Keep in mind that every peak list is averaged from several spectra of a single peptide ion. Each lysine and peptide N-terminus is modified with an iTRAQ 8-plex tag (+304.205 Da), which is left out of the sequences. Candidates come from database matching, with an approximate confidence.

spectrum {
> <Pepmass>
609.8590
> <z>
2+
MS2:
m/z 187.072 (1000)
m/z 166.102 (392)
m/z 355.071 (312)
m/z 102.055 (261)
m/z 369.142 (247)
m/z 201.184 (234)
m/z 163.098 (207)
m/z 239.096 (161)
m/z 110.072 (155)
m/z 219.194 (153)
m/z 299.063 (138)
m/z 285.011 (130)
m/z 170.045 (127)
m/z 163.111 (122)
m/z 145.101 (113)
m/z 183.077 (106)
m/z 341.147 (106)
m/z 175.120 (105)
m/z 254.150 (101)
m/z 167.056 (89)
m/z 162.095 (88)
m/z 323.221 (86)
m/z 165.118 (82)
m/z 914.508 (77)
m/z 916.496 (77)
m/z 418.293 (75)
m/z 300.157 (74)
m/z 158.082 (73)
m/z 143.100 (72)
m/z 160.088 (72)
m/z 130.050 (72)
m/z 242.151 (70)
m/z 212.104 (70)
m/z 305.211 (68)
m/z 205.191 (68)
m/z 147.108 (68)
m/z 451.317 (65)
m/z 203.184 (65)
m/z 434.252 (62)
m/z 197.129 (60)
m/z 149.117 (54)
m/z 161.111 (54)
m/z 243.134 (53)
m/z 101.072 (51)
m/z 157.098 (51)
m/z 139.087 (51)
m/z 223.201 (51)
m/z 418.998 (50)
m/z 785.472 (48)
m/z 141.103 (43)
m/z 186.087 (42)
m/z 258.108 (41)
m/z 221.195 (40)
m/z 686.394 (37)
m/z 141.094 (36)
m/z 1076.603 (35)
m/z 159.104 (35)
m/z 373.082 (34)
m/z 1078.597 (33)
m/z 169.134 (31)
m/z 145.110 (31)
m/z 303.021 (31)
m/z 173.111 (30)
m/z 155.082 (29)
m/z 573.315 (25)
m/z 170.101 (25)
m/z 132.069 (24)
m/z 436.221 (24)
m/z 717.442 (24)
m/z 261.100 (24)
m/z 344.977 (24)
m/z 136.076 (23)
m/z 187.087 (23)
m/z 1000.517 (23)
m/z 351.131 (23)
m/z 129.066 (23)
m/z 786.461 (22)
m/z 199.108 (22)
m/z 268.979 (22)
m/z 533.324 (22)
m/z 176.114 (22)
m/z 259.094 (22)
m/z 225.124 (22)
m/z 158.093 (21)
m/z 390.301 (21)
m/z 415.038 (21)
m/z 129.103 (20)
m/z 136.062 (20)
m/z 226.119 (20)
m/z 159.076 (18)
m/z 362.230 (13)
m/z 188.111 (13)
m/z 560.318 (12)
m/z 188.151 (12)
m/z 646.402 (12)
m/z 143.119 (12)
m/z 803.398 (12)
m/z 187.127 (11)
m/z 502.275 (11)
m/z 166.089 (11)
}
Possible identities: {"EVLAAANAR": "highly likely"}
Formula: C45[13C]7H91N16[15N]O16
Calculated monoisotopic mass: 1217.7035 Da
Cleavages seen: 5 of 8
Organism: Escherichia coli
Residues the ladder does not order: A5-A8
Fragment matches:
175.120 → y1
502.275 → y5
573.315 → y6
686.394 → y7
785.472 → y8
434.252 → b1
533.324 → b2
646.402 → b3
717.442 → b4
158.093 → y1-NH3
243.134 → y5-NH3 2+
102.055 → E immonium
305.211 → cleaved tag

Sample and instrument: Source species: Escherichia coli. Spectra were acquired by HCD fragmentation.